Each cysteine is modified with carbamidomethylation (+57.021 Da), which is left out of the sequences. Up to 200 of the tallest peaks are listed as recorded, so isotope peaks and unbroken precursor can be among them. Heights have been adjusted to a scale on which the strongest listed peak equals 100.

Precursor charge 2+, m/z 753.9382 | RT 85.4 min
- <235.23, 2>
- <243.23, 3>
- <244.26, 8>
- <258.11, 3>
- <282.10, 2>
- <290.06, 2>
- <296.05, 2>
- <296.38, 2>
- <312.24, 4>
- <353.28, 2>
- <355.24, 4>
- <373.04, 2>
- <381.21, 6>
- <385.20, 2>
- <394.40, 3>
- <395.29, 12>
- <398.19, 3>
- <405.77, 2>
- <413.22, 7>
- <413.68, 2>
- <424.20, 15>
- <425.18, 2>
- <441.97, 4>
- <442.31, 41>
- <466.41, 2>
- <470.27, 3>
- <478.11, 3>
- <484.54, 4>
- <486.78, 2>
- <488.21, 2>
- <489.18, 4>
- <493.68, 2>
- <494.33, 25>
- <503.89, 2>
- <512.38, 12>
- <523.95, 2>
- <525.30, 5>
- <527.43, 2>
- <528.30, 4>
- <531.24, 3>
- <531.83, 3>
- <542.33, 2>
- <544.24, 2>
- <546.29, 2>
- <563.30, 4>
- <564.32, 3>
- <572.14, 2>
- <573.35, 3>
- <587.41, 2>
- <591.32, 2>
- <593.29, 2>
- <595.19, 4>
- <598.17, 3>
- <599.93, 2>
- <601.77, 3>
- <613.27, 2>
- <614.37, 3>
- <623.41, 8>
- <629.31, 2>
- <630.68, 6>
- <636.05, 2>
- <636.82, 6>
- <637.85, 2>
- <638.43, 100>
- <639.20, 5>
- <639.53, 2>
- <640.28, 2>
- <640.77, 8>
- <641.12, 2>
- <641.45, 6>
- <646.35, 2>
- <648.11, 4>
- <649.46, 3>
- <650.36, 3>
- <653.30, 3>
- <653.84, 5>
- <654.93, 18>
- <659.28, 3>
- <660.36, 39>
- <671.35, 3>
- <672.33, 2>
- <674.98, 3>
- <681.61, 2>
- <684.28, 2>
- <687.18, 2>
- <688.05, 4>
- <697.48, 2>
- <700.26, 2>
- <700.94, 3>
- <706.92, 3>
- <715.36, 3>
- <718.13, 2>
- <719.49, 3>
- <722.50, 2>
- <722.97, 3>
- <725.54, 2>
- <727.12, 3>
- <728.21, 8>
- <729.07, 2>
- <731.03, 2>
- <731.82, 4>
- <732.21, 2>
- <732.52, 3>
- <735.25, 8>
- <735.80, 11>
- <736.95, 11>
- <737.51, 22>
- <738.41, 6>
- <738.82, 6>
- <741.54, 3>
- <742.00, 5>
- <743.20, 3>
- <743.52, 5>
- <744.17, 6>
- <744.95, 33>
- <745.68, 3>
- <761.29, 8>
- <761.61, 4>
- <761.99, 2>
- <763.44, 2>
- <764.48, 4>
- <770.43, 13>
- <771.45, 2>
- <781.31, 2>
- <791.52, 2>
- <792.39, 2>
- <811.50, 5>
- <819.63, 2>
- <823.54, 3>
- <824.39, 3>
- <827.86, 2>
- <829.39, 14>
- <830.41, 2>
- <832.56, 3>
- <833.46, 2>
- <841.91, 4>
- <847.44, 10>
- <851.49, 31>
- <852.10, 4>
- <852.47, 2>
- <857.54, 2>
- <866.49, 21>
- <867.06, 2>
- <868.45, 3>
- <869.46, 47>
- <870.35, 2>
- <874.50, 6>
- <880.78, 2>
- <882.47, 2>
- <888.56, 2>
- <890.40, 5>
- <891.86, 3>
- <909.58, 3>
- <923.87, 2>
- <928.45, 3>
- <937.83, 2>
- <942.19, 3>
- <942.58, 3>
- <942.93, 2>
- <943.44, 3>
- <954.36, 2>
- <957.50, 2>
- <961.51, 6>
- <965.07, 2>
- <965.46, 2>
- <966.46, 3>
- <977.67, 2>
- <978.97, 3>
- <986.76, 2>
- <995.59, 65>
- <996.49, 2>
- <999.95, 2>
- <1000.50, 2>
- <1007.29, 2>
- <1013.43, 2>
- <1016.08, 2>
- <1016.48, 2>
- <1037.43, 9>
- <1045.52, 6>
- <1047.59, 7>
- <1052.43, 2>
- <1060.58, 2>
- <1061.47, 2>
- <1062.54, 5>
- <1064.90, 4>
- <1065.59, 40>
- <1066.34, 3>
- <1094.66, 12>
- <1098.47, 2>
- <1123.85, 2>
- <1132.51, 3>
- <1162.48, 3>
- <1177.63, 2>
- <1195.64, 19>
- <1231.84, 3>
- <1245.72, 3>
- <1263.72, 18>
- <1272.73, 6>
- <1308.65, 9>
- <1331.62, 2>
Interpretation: VVLTVEEVPVPTPK, probability 0.99
Modifications: none
Theoretical neutral mass: 1505.8705 Da
Precursor error: -5.7 ppm
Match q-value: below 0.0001
Source protein: Enoyl reductase (ER) domain-containing protein (AB1Y20_017177, A0AB34ICU7)
Position in protein: 23-36
Precursor neutral mass: 1505.862 Da
Residues whose order the peaks leave open: P11-T12, P13-K14
Marked peaks: 638.43 = y6 | 995.59 = y9 | 869.46 = b8 | 442.31 = y4 | 1065.59 = b10 | 744.95 = precursor-H2O^2 | 851.49 = b8-H2O | 494.33 = b5-H2O | 737.51 = y7 | 866.49 = y8 | 1195.64 = y11 | 1263.72 = b12 | 654.93 = y12^2 | 424.20 = y4-H2O | 770.43 = b7 | 395.29 = b4-H2O | 512.38 = b5 | 1094.66 = y10 | 1308.65 = y12 | 623.41 = b6-H2O | 244.26 = y2 | 1047.59 = b10-H2O | 413.22 = b4 | 641.45 = b6 | 738.41 = y7 M+1 | 312.24 = b3 | 966.46 = b9 | 1245.72 = b12-H2O | 719.49 = y7-H2O | 996.49 = y9 M+1 | 870.35 = b8 M+1 | 771.45 = b7 M+1

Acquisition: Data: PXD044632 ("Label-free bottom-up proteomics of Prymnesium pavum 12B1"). Source organism: Prymnesium parvum. Conditions of this sample: strain: 12B1; material: lyophilized cell pellet; extract: tryptic peptides (urea/SDS lysate). Protease used: trypsin. Instrument: Orbitrap Fusion (fragmentation by CID). Low-resolution MS/MS; allow 0.5 m/z on fragment masses.